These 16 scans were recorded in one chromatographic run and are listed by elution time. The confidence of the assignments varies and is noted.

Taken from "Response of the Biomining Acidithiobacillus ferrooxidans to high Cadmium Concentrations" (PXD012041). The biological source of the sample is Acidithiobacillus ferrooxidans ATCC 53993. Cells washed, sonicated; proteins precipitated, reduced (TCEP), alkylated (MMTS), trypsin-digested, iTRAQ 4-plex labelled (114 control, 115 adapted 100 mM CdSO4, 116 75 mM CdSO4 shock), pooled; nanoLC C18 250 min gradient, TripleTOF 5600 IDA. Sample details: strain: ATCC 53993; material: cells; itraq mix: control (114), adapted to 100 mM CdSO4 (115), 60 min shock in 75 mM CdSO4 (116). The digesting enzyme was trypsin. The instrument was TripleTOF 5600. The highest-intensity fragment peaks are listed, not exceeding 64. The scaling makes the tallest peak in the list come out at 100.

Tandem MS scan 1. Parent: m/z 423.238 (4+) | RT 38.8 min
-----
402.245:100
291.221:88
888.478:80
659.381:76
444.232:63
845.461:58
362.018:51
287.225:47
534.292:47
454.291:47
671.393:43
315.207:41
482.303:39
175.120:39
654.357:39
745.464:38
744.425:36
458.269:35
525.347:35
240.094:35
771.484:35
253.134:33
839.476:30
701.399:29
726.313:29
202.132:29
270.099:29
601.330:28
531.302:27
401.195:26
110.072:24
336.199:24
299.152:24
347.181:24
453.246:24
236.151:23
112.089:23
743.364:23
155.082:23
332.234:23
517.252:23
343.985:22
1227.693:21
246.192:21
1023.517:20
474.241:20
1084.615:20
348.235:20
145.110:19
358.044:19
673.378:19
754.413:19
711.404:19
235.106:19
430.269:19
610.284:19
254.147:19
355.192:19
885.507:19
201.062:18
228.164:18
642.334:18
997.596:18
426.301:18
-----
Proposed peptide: [+144.1021]-GIRAETDLRNEK[+144.1021] (confidence 30%)
Neutral mass: 1688.923 Da
Explained peaks:
m/z 145.110: cleaved tag
m/z 202.132: b1
m/z 287.225: a2
m/z 336.199: b5++
m/z 402.245: y5++
m/z 444.232: b7++
m/z 454.291: b3-NH3
m/z 534.292: y3
m/z 601.330: y9-H2O++
m/z 654.357: b5-NH3
m/z 671.393: b5
m/z 673.378: y4-NH3

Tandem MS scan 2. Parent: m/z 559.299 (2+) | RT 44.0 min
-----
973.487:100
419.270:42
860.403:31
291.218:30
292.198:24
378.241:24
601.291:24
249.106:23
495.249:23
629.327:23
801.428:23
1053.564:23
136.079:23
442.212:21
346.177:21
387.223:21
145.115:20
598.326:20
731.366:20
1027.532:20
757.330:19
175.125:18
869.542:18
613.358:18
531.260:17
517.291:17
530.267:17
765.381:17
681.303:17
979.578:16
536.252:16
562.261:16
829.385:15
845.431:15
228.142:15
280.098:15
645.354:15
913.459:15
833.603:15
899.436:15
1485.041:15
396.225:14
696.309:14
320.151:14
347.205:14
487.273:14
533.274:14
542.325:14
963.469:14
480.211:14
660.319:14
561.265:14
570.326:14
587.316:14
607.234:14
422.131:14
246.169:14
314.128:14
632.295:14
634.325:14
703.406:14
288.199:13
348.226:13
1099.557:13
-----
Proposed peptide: [+144.1021]-IEAEENLR (confidence 80%)
Neutral mass: 1116.583 Da
Explained peaks:
m/z 288.199: y2
m/z 587.316: b4
m/z 660.319: y5
m/z 731.366: y6
m/z 860.403: y7

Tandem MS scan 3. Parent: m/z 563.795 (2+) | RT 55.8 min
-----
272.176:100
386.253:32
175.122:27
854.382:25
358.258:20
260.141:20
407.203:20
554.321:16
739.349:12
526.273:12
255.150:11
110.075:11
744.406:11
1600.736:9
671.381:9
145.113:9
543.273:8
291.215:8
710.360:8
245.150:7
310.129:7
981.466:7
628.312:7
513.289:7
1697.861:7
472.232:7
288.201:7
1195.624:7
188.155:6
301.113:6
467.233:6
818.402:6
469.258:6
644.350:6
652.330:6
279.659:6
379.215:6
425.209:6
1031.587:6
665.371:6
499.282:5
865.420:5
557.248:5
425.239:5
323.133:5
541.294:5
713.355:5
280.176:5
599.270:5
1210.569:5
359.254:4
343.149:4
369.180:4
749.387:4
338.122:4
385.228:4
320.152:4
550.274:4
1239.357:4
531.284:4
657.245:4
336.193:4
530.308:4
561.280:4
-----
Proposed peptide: not identified
Neutral mass: 1125.575 Da

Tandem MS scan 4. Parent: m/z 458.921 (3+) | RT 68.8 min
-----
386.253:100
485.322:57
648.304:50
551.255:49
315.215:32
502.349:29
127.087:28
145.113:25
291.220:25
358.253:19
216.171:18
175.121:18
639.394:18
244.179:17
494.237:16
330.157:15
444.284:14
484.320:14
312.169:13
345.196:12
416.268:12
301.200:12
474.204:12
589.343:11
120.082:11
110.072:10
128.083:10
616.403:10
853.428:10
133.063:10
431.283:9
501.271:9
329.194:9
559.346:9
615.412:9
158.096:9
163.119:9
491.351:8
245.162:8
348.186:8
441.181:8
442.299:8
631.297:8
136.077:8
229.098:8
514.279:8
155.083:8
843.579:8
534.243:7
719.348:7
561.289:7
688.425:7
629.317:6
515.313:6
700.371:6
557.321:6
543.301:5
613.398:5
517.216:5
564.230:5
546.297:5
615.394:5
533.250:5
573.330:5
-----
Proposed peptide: no confident match
Neutral mass: 1373.741 Da

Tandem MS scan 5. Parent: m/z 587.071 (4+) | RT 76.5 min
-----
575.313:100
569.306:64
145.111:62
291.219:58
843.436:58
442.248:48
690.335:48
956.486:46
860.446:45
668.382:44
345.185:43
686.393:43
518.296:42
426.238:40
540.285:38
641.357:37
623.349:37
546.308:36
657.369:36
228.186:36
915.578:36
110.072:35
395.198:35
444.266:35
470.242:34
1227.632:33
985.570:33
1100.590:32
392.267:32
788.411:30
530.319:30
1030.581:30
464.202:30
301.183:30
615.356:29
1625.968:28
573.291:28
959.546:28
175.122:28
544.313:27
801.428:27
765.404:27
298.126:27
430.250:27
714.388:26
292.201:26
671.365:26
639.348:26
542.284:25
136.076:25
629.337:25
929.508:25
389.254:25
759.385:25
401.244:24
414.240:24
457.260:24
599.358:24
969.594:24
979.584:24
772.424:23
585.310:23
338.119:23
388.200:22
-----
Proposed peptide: [+144.1021]-LGDRVTAQDK[+144.1021]IAVDGETLR (confidence 90%)
Elemental formula: C94[13C]6H173N29[15N]2O33; Calculated mass: 2344.2954 Da; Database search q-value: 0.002; Neutral mass: 2344.255 Da
Explained peaks:
m/z 145.111: cleaved tag
m/z 175.122: y1
m/z 389.254: y3
m/z 430.250: b3
m/z 518.296: y4
m/z 542.284: b9-NH3++
m/z 569.306: b4-NH3
m/z 575.313: y5
m/z 639.348: y16+++
m/z 668.382: b5-NH3
m/z 690.335: y6
m/z 843.436: y8-NH3
m/z 860.446: y8
m/z 956.486: y9-NH3
m/z 985.570: b8
m/z 1100.590: b9

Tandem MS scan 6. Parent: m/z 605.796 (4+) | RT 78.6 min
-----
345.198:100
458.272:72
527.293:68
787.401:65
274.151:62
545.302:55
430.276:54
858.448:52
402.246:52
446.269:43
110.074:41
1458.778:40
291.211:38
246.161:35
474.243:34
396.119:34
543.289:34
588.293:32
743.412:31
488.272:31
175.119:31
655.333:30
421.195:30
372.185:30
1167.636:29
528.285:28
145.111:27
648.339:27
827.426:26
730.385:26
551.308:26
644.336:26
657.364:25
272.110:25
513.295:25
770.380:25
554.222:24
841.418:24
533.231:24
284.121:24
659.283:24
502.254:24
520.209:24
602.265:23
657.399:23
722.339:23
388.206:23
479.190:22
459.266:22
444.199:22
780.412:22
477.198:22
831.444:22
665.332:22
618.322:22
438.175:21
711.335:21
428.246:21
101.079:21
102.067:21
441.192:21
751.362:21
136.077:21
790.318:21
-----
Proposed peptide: no confident match
Neutral mass: 2419.155 Da

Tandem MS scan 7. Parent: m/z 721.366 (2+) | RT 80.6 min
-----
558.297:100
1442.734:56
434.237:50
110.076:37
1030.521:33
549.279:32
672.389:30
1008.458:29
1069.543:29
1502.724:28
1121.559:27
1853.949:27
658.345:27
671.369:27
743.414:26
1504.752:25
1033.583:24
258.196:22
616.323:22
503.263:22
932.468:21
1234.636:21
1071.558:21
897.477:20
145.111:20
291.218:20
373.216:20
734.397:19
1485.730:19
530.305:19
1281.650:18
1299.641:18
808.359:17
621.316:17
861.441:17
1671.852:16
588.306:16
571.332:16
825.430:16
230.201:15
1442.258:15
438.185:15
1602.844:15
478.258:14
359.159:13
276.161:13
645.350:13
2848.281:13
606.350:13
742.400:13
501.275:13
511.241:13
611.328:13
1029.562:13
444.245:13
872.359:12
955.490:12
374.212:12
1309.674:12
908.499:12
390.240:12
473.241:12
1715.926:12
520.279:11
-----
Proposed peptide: [+144.1021]-DGLGTYWSRSR (confidence 35%)
Neutral mass: 1440.717 Da
Explained peaks:
m/z 588.306: b5
m/z 955.490: y7

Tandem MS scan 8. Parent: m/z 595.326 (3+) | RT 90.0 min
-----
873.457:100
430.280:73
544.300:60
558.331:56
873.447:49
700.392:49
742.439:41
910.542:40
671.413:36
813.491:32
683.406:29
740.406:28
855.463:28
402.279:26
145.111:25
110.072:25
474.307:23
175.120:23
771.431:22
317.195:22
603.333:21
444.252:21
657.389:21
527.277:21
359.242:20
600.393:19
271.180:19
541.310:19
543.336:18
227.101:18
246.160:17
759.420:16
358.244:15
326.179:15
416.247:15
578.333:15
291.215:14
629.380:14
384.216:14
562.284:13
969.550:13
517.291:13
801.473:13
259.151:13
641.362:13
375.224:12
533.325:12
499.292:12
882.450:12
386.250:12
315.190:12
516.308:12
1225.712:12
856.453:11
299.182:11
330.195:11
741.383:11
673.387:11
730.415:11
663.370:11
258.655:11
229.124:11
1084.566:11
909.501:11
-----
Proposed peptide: [+144.1021]-GRNPQTGEEIQIAAR (confidence 65%)
Neutral mass: 1782.956 Da
Explained peaks:
m/z 145.111: cleaved tag
m/z 175.120: y1
m/z 246.160: y2
m/z 299.182: y3-H2O
m/z 317.195: y3
m/z 430.280: y4
m/z 541.310: y5-NH3
m/z 544.300: y10++
m/z 558.331: y5
m/z 671.413: y6
m/z 855.463: b7

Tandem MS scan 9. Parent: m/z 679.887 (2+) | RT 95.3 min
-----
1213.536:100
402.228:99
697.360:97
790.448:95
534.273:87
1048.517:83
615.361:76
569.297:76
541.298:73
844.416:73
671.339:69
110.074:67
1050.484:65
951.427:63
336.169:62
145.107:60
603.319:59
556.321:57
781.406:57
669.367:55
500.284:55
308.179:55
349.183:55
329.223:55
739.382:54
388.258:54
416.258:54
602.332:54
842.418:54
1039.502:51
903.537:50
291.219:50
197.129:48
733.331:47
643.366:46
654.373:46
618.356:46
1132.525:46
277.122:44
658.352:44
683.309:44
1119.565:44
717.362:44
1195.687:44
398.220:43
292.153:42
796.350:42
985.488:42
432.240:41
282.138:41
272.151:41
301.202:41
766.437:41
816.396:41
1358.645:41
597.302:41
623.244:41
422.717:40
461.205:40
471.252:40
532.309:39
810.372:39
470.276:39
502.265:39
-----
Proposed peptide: no peptide assigned
Neutral mass: 1357.759 Da

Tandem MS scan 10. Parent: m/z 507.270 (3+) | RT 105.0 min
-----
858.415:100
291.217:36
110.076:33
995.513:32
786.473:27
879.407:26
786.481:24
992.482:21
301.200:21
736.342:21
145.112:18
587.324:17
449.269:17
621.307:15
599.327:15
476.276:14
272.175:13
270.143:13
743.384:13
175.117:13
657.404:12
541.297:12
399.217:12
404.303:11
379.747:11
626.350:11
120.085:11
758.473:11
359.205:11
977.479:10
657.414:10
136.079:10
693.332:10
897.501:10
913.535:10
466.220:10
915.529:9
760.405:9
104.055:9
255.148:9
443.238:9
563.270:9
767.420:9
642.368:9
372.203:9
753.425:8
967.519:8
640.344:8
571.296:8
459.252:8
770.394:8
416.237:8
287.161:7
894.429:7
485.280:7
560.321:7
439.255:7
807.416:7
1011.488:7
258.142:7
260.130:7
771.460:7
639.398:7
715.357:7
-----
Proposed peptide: no peptide assigned
Neutral mass: 1518.788 Da

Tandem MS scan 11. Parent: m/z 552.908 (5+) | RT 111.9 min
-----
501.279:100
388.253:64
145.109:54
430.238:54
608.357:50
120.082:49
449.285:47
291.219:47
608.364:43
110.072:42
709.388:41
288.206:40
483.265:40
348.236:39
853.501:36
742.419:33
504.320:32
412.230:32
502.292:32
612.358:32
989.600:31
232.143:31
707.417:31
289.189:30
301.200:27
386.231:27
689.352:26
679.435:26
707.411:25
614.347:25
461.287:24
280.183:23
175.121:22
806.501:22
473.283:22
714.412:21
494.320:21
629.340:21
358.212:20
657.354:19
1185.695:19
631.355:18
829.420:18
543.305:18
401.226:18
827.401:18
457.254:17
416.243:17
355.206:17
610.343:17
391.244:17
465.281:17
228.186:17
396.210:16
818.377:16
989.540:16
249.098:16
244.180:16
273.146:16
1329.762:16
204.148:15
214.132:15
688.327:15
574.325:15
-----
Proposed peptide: no reliable match
Neutral mass: 2759.504 Da

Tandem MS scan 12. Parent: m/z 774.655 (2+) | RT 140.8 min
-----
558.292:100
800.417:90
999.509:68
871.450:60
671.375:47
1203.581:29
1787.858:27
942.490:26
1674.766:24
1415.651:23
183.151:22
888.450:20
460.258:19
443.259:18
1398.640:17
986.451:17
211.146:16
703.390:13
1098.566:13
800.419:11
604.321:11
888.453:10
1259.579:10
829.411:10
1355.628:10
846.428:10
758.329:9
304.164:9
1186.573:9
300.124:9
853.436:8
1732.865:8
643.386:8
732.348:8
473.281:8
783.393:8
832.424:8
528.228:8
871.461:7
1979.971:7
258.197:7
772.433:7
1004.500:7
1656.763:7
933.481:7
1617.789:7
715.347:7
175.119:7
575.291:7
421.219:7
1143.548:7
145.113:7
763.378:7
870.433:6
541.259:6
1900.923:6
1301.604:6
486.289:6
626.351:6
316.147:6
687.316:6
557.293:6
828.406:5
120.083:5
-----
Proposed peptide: unknown
Neutral mass: 1547.295 Da

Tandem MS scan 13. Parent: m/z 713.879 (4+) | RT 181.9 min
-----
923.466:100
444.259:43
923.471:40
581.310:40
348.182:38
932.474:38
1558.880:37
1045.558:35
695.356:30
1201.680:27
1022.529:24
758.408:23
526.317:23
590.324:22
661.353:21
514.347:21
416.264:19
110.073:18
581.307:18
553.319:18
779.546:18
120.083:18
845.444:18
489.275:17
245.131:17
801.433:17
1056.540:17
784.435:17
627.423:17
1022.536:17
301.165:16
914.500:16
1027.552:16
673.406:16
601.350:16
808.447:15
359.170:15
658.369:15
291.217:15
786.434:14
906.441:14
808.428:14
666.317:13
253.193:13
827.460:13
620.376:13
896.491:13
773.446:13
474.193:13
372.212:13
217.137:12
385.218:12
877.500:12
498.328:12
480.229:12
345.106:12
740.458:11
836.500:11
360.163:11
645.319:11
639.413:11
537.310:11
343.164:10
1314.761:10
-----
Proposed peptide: no confident match
Neutral mass: 2851.487 Da

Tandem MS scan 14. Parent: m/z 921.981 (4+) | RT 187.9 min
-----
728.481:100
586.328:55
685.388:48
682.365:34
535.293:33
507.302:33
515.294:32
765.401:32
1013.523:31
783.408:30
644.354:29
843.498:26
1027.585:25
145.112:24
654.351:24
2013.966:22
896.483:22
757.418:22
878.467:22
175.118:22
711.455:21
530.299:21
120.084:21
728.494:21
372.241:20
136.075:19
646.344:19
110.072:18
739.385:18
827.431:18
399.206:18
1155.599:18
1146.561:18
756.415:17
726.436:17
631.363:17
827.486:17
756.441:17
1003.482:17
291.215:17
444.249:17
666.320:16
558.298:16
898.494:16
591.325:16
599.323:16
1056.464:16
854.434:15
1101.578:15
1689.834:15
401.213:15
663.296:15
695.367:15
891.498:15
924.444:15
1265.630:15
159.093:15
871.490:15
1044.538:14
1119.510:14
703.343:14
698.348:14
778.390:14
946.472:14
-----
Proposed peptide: [+144.1021]-LGGYFTIMQIIEYPRDLGSVEMALDPAIK[+144.1021]R (confidence 90%)
Elemental formula: C162[13C]6H270N40[15N]2O46S2; Calculated mass: 3683.9663 Da; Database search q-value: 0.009; Neutral mass: 3683.895 Da
Explained peaks:
m/z 120.084: immonium F
m/z 136.075: immonium Y
m/z 175.118: y1
m/z 372.241: b3
m/z 507.302: a4
m/z 535.293: b4
m/z 644.354: y10++
m/z 682.365: b5
m/z 685.388: y11-NH3++
m/z 711.455: y5-NH3
m/z 728.494: y5
m/z 757.418: y13-NH3++
m/z 765.401: b6-H2O
m/z 783.408: b6
m/z 896.483: b7
m/z 1155.599: b9

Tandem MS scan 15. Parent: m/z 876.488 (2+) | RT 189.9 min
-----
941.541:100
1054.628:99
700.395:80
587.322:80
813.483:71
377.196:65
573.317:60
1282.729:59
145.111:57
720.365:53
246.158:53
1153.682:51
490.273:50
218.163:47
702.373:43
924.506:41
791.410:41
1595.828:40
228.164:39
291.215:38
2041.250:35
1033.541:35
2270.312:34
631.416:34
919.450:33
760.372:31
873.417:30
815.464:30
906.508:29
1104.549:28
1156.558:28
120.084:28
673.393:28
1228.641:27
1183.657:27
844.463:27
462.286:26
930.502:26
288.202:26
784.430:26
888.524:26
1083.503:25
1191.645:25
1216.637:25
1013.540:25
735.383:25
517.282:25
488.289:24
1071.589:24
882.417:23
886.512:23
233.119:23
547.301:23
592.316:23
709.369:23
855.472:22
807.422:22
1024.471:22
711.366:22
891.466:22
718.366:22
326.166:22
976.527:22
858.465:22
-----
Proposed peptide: no confident match
Neutral mass: 1750.961 Da

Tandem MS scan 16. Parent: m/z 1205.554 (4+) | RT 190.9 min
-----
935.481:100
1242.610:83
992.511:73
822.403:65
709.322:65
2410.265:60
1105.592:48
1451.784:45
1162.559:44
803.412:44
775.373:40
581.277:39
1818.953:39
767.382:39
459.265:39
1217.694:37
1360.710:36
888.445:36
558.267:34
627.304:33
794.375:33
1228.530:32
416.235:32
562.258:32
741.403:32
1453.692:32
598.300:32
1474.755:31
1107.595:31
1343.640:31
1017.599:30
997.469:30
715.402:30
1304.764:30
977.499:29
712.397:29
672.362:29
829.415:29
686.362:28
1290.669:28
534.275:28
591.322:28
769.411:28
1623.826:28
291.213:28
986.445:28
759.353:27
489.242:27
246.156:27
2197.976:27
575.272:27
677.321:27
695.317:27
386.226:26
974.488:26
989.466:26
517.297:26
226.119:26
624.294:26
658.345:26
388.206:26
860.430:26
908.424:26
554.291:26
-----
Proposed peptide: not identified
Neutral mass: 4818.187 Da